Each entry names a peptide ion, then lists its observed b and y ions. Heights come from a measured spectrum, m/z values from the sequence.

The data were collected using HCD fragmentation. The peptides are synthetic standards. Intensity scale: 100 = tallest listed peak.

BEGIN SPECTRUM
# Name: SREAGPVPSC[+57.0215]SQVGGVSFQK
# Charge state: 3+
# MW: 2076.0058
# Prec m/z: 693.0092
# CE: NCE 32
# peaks
1. [147.113, 5] y1
2. [275.171, 6] y2
3. [299.651, 7] b6^2
4. [349.185, 1] b7^2
5. [373.183, 2] b3
6. [397.711, 3] b8^2
7. [422.240, 5] y3
8. [441.227, 1] b9^2
9. [444.220, 3] b4
10. [501.242, 15] b5
11. [509.272, 14] y4
12. [598.294, 3] b6
13. [608.340, 1] y5
14. [628.788, 6] b12^2
15. [665.362, 9] y6
16. [678.322, 4] b13^2
17. [690.832, 23] y13^2
18. [697.363, 100] b7
19. [722.383, 56] y7
20. [821.452, 24] y8
21. [881.448, 6] b9
22. [949.510, 4] y9
23. [995.494, 3] y19^2
24. [1036.542, 9] y10
25. [1041.478, 4] b10
26. [1128.510, 3] b11
27. [1196.573, 3] y11
28. [1256.569, 3] b12
29. [1283.605, 4] y12
30. [1380.658, 6] y13
END SPECTRUM

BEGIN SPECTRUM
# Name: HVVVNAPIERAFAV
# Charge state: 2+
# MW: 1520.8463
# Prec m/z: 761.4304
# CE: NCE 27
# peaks
1. [189.123, 1] y2
2. [237.135, 100] b2
3. [336.203, 37] b3
4. [435.271, 23] b4
5. [549.314, 11] b5
6. [558.320, 3] b10^2
7. [563.330, 4] y5
8. [593.833, 7] y11^2
9. [620.352, 22] b6
10. [667.372, 22] b12^2
11. [692.373, 3] y6
12. [702.891, 27] b13^2
13. [805.457, 1] y7
14. [830.488, 1] b8
15. [902.509, 42] y8
16. [959.531, 2] b9
17. [973.547, 16] y9
18. [1087.589, 36] y10
19. [1186.669, 38] b11
20. [1285.726, 95] y12
21. [1384.795, 8] y13
END SPECTRUM

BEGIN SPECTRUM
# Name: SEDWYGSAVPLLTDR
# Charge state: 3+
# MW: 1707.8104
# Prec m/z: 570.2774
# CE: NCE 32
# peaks
1. [175.119, 18] y1
2. [217.082, 8] b2
3. [290.146, 1] y2
4. [332.109, 7] b3
5. [357.711, 49] y6^2
6. [391.194, 3] y3
7. [504.278, 27] y4
8. [518.188, 4] b4
9. [617.362, 17] y5
10. [681.251, 5] b5
11. [714.414, 100] y6
12. [738.273, 3] b6
13. [813.483, 2] y7
14. [896.342, 10] b8
15. [995.411, 2] b9
16. [1028.573, 2] y10
END SPECTRUM

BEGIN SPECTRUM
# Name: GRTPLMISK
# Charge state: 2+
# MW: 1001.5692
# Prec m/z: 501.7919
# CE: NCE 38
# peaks
1. [147.113, 43] y1
2. [206.619, 2] b4^2
3. [214.130, 7] b2
4. [234.145, 49] y2
5. [315.178, 9] b3
6. [328.681, 2] b6^2
7. [347.229, 6] y3
8. [478.269, 2] y4
9. [525.314, 63] b5
10. [656.355, 100] b6
11. [769.439, 14] b7
12. [856.471, 5] b8
END SPECTRUM

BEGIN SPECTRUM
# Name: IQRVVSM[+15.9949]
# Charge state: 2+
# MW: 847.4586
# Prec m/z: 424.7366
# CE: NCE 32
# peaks
1. [166.053, 100] y1
2. [242.150, 2] b2
3. [249.163, 5] b4^2
4. [253.085, 19] y2
5. [398.251, 11] b3
6. [497.319, 6] b4
7. [596.388, 17] b5
8. [607.323, 9] y5
9. [683.420, 6] b6
10. [735.382, 15] y6
END SPECTRUM

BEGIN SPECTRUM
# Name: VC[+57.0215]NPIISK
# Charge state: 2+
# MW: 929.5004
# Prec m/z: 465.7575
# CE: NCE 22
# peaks
1. [147.113, 4] y1
2. [234.145, 14] y2
3. [260.106, 69] b2
4. [347.229, 8] y3
5. [374.149, 12] b3
6. [416.223, 30] y7^2
7. [460.313, 1] y4
8. [557.366, 39] y5
9. [584.286, 4] b5
10. [671.409, 100] y6
11. [697.370, 5] b6
12. [831.439, 35] y7
END SPECTRUM

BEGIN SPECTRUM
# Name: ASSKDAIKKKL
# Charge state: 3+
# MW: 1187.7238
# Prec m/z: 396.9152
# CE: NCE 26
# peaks
1. [132.102, 6] y1
2. [159.076, 18] b2
3. [258.697, 5] y4^2
4. [260.197, 15] y2
5. [315.239, 2] y5^2
6. [350.758, 26] y6^2
7. [374.203, 2] b4
8. [388.292, 13] y3
9. [408.271, 4] y7^2
10. [465.274, 4] b9^2
11. [472.319, 16] y8^2
12. [489.230, 18] b5
13. [515.835, 86] y9^2
14. [529.322, 17] b10^2
15. [559.351, 100] y10^2
16. [560.267, 14] b6
17. [629.471, 3] y5
18. [673.352, 4] b7
19. [700.508, 6] y6
20. [801.446, 2] b8
21. [815.535, 14] y7
22. [929.541, 2] b9
END SPECTRUM

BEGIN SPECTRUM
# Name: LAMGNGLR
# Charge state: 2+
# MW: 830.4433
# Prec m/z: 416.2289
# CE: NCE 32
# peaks
1. [175.119, 8] y1
2. [185.128, 27] b2
3. [324.168, 3] y6^2
4. [345.224, 4] y3
5. [459.267, 8] y4
6. [516.289, 58] y5
7. [647.329, 100] y6
8. [718.366, 52] y7
END SPECTRUM